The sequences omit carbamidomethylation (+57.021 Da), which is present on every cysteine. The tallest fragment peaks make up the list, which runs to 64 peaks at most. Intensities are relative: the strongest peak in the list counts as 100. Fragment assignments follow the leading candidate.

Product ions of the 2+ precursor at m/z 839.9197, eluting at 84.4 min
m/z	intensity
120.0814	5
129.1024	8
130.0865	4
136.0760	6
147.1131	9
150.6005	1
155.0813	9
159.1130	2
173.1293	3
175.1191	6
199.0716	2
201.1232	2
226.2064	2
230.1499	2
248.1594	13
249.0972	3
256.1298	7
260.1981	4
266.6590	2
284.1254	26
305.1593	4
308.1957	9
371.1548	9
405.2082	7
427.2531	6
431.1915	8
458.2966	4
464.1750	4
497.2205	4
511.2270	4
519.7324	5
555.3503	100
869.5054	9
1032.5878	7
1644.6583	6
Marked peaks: {"147.1131": "y1", "248.1594": "y2", "458.2966": "y4", "555.3503": "y5", "869.5054": "y8", "1032.5878": "y9", "371.1548": "b4", "129.1024": "y1-H2O", "130.0865": "y1-NH3", "230.1499": "y2-H2O", "199.0716": "b2-H2O", "155.0813": "internal PG", "173.1293": "internal SL-CO", "201.1232": "internal SL", "284.1254": "internal PGE", "308.1957": "internal LPP", "431.1915": "internal PGEF", "120.0814": "immonium F", "136.0760": "immonium Y"}
Peptide: [+42.0106]-SSPGEFYNSLPPITK [very high]
PTMs: acetylation on the N-terminus
Molecular formula: C77H115N17O25
Theoretical neutral mass: 1677.8250 Da
Explained intensity: 78%
Cleavages seen: 7 of 14
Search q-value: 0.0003

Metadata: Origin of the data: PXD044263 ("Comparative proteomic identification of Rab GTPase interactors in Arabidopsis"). Sample species: Arabidopsis thaliana. The sample: strain: Col-0; material: roots; treatment: naphthyl acetic acid; dose: 5 µM; time: 3 days after treatment (17 days growth); medium: 0.3x Murashige and Skoog, 1% sucrose, liquid; extract: anti-GFP co-immunoprecipitation of crosslinked microsomes. Proteins were digested with trypsin. Run on Q Exactive.